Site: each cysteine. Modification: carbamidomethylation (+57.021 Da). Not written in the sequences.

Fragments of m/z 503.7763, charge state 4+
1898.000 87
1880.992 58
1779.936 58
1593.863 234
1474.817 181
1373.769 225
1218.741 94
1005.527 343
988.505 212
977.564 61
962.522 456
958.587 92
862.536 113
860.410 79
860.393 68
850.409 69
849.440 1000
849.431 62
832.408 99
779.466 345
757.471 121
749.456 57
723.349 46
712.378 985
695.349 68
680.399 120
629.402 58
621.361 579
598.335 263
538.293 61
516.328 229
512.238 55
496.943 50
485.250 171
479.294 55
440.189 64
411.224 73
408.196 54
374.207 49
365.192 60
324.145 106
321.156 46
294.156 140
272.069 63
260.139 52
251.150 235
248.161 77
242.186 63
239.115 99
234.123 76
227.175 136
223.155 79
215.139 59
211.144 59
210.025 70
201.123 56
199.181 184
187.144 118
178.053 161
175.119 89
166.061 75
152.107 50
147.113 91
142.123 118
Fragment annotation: y1 (147.113), a2 (187.144), b2 (215.139), y2 (248.161), int PLY (374.207), y3 (411.224), int PEGID (512.238), y5 (621.361), y6 (749.456), y7 (862.536), y8 (977.564), y12 (1373.769), y13 (1474.817), y14-18 (1593.863), y15-18 (1779.936), y16-18 (1880.992)
ID: LTWHTPEGIDIKPLYTK
Confidence: 99%
Mods: none
Chemical formula: C95H146N22O26
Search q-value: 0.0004
Order taken from the database: L1-T2, W3-H4, P6-I9, P13-L14

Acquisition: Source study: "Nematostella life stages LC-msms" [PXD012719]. Source species: Nematostella vectensis. Enzyme: trypsin. Measured on Q Exactive. Multiply charged fragments may be listed at their singly charged m/z, since the data were charge-deconvoluted.